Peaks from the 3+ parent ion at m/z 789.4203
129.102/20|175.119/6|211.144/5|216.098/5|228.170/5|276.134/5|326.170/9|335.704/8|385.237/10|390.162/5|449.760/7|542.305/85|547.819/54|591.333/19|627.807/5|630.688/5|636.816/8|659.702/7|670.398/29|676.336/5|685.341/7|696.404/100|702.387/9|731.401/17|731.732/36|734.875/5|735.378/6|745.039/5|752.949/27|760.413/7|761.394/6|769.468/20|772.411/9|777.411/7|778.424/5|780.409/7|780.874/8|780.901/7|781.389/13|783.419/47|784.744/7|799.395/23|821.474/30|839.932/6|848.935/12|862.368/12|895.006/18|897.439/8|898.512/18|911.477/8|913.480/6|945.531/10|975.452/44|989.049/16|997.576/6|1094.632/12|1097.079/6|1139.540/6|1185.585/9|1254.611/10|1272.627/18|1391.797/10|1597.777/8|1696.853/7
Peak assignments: 175.119 = y1 +R, 542.305 = y5, 670.398 = y6 +K, 335.704 = y6++, 769.468 = y7 +V, 385.237 = y7++, 898.512 = y8 +E, 449.760 = y8++, 997.576 = y9 +V, 1094.632 = y10 +P, 547.819 = y10++, 591.333 = y11++ +S, 1391.797 = y13 +PL, 696.404 = y13++, 752.949 = y14++ +I, 821.474 = y15++ +H, 895.006 = y16++ +F, 945.531 = y17++ +T, 989.049 = y18++ +S, 702.387 = y19+++ +Q, 731.401 = y20+++ +S, 760.413 = y21+++ +S, 390.162 = b4, 862.368 = b8, 975.452 = b9 +I, 1185.585 = b11 +PL, 1272.627 = b12 +S, 636.816 = b12++, 685.341 = b13++ +P, 734.875 = b14++ +V, 1597.777 = b15 +E, 799.395 = b15++, 1696.853 = b16 +V, 848.935 = b16++, 1254.611 = b12-H2O, 627.807 = b12-H2O++, 676.336 = b13-H2O++, 839.932 = b16-H2O++, 783.419 = precursor-H2O+++, 211.144 = internal IP, 216.098 = internal SQ, 228.170 = internal VK, 326.170 = internal PVE, 731.732 = y20+++ iso1, 735.378 = b14++ iso1
Ranking:
#1 SSSQSTFHIPLSPVEVKPGNVR | 0.99
Modified residues: none | Elemental formula: C104H168N30O33 | Calculated mass: 2365.2390 Da | Precursor neutral mass: 2365.239 Da

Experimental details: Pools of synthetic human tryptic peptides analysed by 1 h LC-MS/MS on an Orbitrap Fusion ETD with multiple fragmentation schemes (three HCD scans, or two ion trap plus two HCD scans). Recorded for this sample: run type: standard. The spectra were recorded with HCD fragmentation. Material: synthetic peptides.